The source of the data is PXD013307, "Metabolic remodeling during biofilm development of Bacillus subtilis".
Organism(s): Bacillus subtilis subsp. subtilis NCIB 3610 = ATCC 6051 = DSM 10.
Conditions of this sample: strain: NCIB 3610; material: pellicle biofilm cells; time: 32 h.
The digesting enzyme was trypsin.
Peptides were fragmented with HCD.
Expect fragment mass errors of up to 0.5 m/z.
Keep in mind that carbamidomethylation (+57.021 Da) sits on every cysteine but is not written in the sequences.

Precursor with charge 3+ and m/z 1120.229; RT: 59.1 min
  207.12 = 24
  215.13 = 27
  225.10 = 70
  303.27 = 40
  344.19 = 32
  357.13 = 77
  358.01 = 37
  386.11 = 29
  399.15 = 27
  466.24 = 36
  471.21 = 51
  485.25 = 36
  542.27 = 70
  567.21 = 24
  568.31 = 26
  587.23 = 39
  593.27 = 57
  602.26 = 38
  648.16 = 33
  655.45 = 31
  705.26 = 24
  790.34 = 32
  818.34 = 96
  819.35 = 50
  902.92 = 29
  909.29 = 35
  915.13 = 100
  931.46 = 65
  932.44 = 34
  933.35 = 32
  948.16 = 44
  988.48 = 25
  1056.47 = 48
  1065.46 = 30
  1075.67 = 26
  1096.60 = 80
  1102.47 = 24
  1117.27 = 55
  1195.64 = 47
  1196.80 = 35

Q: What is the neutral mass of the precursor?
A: Computed: 3357.665 Da. Method: (m/z − 1.00728) × 3.

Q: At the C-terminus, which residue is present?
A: Residue: lysine (K).

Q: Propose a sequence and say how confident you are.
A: RNDVYGILGNTLVDGQNNGYVYDYLANPLK, confident, 99%

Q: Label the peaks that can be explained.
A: y3 = 357.13, b3 = 386.11, b8²⁺ = 466.24, y4 = 471.21, b4 = 485.25, y5 = 542.27, b11²⁺ = 602.26, b5 = 648.16, y6 = 655.45, b6 = 705.26, y7 or b7 = 818.34, y16²⁺ = 915.13, b8 = 931.46, b8+i = 932.44, b9 = 988.48, y9 = 1096.60, b10 = 1102.47, y10 = 1195.64, y10+i = 1196.80

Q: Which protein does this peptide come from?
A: ESX secretion system protein YueB (yueB, O32101), residues 863 to 892.

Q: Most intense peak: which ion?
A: The peak at m/z 915.13 is assigned to y16²⁺, which represents the last 16 residues (GQNNGYVYDYLANPLK), charge 2+.

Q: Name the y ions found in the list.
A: y3, y4, y5, y6, y9, y10 and y16.

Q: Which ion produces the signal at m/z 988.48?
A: Ion b9 is the peak at m/z 988.48: the first 9 residues (RNDVYGILG), charge 1+.